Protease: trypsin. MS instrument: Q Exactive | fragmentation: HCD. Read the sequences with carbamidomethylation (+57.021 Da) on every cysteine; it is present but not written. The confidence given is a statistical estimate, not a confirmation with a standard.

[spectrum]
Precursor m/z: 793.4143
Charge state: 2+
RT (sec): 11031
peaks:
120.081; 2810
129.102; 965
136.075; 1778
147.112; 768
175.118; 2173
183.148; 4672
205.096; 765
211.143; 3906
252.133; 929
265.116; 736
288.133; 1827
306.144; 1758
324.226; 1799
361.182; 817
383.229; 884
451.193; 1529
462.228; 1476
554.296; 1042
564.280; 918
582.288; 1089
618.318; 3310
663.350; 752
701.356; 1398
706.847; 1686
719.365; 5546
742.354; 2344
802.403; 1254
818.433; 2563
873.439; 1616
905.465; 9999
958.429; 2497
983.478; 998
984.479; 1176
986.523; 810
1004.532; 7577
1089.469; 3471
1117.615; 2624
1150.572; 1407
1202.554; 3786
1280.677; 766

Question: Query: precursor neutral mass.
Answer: 1584.814 Da, obtained as 2 × (m/z − 1.00728).

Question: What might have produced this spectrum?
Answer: GFTYLVSVTGVTGER - 99%

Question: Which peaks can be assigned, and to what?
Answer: imm. F (120.081) | imm. Y (136.075) | y1+ (175.118) | b2+ (205.096) | TY internal (265.116) | b3-H2O+ (288.133) | b3+ (306.144) | y3+ (361.182) | b4-H2O+ (451.193) | y4+ (462.228) | a5+ (554.296) | b5-H2O+ (564.280) | b5+ (582.288) | y6+ (618.318) | b6-H2O+ (663.350) | y7-H2O+ (701.356) | y7+ (719.365) | y8+ (818.433) | y9+ (905.465) | y10-H2O+ (986.523) | y10+ (1004.532) | y11+ (1117.615) | y12+ (1280.677)